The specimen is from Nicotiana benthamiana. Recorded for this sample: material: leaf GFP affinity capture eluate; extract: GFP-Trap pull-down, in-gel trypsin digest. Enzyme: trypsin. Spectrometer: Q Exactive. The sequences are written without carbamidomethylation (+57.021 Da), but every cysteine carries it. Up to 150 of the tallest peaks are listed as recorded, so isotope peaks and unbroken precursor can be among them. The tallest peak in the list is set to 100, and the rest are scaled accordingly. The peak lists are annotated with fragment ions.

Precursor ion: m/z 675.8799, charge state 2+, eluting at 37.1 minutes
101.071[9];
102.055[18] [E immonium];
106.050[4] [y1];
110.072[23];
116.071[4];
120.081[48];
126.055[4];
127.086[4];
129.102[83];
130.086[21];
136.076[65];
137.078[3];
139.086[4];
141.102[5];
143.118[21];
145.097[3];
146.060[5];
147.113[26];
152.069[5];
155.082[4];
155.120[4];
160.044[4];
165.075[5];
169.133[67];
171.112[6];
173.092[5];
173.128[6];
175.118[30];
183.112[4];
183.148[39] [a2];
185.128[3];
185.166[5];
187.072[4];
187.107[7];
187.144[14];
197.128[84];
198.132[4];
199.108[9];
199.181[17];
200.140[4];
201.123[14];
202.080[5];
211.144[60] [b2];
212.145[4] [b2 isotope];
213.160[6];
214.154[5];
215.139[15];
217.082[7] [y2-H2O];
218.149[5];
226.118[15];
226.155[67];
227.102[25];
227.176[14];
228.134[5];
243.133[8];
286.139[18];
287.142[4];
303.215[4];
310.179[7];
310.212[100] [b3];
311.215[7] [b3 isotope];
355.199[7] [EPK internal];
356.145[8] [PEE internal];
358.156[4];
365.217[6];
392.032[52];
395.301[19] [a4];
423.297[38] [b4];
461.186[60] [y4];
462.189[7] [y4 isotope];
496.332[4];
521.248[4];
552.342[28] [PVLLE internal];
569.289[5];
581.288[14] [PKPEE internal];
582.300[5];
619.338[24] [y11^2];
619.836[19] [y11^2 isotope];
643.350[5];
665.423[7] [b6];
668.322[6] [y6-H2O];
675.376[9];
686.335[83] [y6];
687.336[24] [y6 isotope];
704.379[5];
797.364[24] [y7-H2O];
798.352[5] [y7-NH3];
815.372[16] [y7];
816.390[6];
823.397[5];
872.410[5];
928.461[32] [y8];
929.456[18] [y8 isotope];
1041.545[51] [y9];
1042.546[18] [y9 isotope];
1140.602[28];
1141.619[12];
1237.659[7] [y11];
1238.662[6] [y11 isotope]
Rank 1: IPVLLEPKPEES [high]
Modified residues: none
Elemental formula: C62H103N13O20
Calculated mass: 1349.7442 Da
Error: +0.8 ppm
Backbone bonds with an ion: 8 of 11
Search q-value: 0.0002
Neutral mass: 1349.745 Da
Stretches of unproven order: P7-K8, P9-E11